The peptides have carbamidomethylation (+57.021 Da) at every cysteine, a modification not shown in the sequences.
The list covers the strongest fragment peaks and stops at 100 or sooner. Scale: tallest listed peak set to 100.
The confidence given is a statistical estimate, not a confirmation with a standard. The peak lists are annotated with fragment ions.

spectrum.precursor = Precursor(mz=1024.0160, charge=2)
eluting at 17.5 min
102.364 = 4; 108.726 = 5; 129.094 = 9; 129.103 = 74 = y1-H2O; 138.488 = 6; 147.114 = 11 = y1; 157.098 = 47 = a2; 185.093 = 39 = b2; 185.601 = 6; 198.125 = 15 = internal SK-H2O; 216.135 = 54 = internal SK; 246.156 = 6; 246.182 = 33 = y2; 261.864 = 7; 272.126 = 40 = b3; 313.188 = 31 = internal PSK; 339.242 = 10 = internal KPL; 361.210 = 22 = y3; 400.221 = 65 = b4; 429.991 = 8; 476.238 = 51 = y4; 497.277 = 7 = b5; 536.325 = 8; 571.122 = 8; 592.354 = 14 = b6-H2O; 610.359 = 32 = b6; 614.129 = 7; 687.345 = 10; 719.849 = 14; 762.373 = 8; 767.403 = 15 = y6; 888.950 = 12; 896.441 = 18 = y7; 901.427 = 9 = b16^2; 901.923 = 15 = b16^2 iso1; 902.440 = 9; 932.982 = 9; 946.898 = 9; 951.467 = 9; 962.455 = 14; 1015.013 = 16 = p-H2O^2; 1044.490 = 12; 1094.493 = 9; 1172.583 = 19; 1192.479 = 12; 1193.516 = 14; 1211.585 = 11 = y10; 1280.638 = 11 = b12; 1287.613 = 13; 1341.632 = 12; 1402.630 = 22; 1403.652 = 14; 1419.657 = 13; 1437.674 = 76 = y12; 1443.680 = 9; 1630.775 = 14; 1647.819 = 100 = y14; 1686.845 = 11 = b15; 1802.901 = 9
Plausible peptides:
1. SPSKPLPEVTDEYKN[Deamidated]DVK: 0.99
Molecular formula: C90H143N21O33; Monoisotopic mass: 2046.0157 Da; Error: +0.8 ppm; Bonds covered: 12 of 17; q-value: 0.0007; Measured neutral mass: 2046.017 Da; Order not shown by the fragments: S1-P2, P7-E8, V9-D11, Y13-K14

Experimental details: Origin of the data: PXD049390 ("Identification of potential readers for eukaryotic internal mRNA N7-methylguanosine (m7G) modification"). The origin of the sample is Homo sapiens. Sample details: strain: HepG2; material: cell lysate; extract: biotinylated RNA probe streptavidin pull-down; fraction: gel band 05. Protease used: trypsin. The instrument in this experiment was Orbitrap Fusion Lumos.